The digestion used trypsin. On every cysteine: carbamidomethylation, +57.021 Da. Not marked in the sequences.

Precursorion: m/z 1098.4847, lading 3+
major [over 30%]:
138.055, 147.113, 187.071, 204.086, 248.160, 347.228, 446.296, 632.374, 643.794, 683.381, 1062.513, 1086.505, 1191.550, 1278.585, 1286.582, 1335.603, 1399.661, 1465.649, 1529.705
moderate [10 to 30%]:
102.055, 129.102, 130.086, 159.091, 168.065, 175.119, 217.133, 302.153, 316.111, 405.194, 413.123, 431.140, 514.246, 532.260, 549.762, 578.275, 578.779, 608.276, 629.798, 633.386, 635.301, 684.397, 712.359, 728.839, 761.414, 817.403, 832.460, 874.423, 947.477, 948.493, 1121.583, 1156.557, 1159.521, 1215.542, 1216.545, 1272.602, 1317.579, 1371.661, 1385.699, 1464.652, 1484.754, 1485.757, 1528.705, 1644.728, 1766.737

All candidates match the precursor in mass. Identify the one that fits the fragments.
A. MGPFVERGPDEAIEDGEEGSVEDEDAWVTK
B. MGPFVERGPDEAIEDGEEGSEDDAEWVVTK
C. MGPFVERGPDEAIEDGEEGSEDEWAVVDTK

Answer B: MGPFVERGPDEAIEDGEEGSEDDAEWVVTK. Matched ions (b and y): 17 for A, 23 for B and 18 for C.

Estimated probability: 0.99
Annotated peaks: 102.055: Imm-E, 129.102: y1-H2O, 130.086: y1-NH3, 147.113: y1, 159.091: Imm-W, 187.071: internal GE, 248.160: y2, 316.111: internal DEA, 347.228: y3, 431.140: internal EDGE, 446.296: y4, 514.246: b5-H2O, 532.260: b5, 608.276: b11 2+, 632.374: y5, 643.794: b12 2+, 761.414: y6, 817.403: b7, 832.460: y7, 874.423: b8, 947.477: y8, 1062.513: y9, 1086.505: b10, 1191.550: y10, 1215.542: b11, 1216.545: b11 M+1, 1278.585: y11, 1286.582: b12, 1335.603: y12, 1371.661: a13, 1399.661: b13, 1464.652: y13, 1465.649: y13 M+1, 1528.705: b14, 1529.705: b14 M+1